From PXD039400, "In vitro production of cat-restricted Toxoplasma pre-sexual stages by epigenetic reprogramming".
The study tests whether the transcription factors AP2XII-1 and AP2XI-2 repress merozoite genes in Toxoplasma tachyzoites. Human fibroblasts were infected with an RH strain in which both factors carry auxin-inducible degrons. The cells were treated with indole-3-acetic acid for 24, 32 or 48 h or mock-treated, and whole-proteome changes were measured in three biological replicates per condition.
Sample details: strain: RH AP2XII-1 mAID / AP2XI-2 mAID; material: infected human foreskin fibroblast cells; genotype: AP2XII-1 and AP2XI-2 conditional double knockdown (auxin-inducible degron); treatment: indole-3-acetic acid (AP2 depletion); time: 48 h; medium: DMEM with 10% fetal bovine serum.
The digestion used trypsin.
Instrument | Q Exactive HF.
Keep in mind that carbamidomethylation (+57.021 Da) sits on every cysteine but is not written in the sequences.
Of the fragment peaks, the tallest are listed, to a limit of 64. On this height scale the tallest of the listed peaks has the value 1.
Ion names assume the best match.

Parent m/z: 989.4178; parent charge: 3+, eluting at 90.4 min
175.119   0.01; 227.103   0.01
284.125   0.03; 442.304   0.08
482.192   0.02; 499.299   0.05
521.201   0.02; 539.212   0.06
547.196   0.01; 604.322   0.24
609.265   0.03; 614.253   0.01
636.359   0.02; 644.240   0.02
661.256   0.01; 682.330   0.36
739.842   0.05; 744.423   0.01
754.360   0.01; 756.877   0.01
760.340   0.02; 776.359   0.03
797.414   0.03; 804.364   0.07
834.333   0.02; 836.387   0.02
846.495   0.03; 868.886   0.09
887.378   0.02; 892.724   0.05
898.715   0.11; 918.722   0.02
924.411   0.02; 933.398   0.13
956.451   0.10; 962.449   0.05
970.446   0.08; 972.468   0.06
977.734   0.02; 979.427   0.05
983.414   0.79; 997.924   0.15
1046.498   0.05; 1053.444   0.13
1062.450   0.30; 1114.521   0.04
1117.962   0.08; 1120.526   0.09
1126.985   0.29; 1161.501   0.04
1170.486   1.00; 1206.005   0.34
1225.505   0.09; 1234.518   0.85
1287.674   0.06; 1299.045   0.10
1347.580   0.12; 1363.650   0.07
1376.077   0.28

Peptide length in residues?
27 residues.

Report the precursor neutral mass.
The m/z less the proton mass (1.00728), all multiplied by 3, is 2965.232 Da.

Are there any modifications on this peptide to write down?
Nope.

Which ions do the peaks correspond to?
175.119 [y1], 604.322 [y5], 962.449 [y8], 1120.526 [y10], 1363.650 [y12], 682.330 [y12^2+], 739.842 [y13^2+], 804.364 [y14^2+], 868.886 [y15^2+], 933.398 [y16^2+], 997.924 [y17^2+], 1062.450 [y18^2+], 1170.486 [y20^2+], 1206.005 [y21^2+], 1234.518 [y22^2+], 1299.045 [y23^2+], 1347.580 [y24^2+], 898.715 [y24^3+], 1376.077 [y25^2+], 924.411 [y16-18^2+], 1053.444 [y18-18^2+], 1117.962 [y19-18^2+], 1225.505 [y22-18^2+], 482.192 [b5-17], 539.212 [b6-17], 609.265 [b7-18], 983.414 [precursor-18^3+], 227.103 [internal PE], 284.125 [internal GPE]

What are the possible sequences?
1. QSGPEGASEEEEEEDSRGTWGDGWSVR (99%)